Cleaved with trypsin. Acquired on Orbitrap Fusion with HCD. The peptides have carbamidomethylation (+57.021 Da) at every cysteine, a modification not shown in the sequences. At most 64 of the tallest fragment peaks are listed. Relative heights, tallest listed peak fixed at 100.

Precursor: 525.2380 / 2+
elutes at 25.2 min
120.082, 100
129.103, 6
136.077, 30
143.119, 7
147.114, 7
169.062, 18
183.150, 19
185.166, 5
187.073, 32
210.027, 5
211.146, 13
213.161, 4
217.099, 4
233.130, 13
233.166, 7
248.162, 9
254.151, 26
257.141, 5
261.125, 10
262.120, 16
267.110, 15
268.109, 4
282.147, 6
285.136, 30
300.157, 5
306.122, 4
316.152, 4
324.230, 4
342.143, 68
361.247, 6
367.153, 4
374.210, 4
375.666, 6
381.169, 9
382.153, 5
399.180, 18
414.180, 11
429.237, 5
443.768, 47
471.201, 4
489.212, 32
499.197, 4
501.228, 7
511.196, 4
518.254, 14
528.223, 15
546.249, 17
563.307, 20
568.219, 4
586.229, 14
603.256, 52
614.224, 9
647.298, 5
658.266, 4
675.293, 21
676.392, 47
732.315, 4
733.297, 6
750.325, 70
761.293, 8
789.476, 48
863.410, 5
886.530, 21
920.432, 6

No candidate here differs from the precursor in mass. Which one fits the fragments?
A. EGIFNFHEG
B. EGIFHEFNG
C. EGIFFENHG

EGIFNFHEG, choice A.

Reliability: firm, 99%
Peak identities: {"y_3": 342.143, "y_4": 489.212, "y_5": 603.256, "y_6": 750.325, "y_6++": 375.666, "y_7": 863.410, "y_8": 920.432, "b_2": 187.073, "b_3": 300.157, "y_4-H2O": 471.201, "y_5-NH3": 586.229, "y_6-H2O": 732.315, "y_6-NH3": 733.297, "y_6-NH3++": 367.153, "b_2-H2O": 169.062, "b_3-H2O": 282.147, "internal FH-CO": 257.141, "internal FN": 262.120, "internal HE": 267.110, "internal FH": 285.136, "internal NFH": 399.180, "internal FHE": 414.180, "internal NFHE": 528.223, "internal FNFH": 546.249, "imm(F)": 120.082}